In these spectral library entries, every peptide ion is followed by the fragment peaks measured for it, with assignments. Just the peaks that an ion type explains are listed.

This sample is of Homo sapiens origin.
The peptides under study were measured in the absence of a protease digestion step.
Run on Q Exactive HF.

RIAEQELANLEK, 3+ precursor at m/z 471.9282
102.055 8 imm E
129.103 100 y(1)-H2O
147.113 3 y(1)
258.146 4 y(2)-H2O
270.193 2 b(2)
276.157 3 y(2)
299.173 4 internal LAN
341.231 9 b(3)
389.241 3 y(3)
442.279 2 a(4)
470.274 16 b(4)
503.284 6 y(4)
570.338 3 a(5)
574.322 19 y(5)
598.333 15 b(5)
687.407 10 y(6)
699.381 5 a(6)
710.349 3 b(6)-NH3
727.376 16 b(6)
816.450 5 y(7)
Confidence in the match: almost certain, 99%

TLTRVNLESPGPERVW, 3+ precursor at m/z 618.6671
102.055 2 imm E
155.082 2 internal PG
187.145 9 a(2)
205.098 1 y(1)
215.140 5 b(2)
243.135 4 internal LE
460.268 1 y(3)
571.358 1 b(5)
636.350 1 internal PGPERV
685.401 12 b(6)
686.364 21 y(5)
743.386 25 y(6)
770.491 5 a(7)
798.486 12 b(7)
840.439 100 y(7)
899.533 4 a(8)
909.459 1 y(8)-H2O
909.517 2 b(8)-H2O
927.471 30 y(8)
927.528 27 b(8)
986.565 6 a(9)
996.549 8 b(9)-H2O
1014.560 38 b(9)
1038.501 1 y(9)-H2O
1056.514 3 y(9)
1168.633 1 b(11)
1550.835 2 b(14)
1621.849 4 y(14)-H2O
1639.860 21 y(14)
1649.901 2 b(15)
1752.944 2 y(15)
Confidence in the match: almost certain, 99%

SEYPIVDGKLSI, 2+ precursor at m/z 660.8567
132.102 1 y(1)
136.076 18 imm Y
183.150 7 internal PI-CO
189.087 6 a(2)
201.124 1 y(2)-H2O
211.145 6 internal PI
217.083 21 b(2)
219.135 3 y(2)
233.129 1 internal YP-CO
261.124 2 internal YP
301.151 1 internal DGK
310.214 2 internal PIV
374.208 1 internal YPI
380.147 7 b(3)
400.220 1 internal VDGK
425.241 2 internal PIVD
473.277 1 internal YPIV
477.199 3 b(4)
517.336 5 y(5)
590.284 2 b(5)
610.358 8 internal PIVDGK
632.363 12 y(6)
689.352 1 b(6)
713.421 2 y(7)-H2O
731.432 20 y(7)
844.517 10 y(8)
923.557 3 y(9)-H2O
941.569 100 y(9)
1086.622 1 y(10)-H2O
1102.581 3 b(10)
1104.632 32 y(10)
1189.613 1 b(11)
Confidence in the match: almost certain, 99%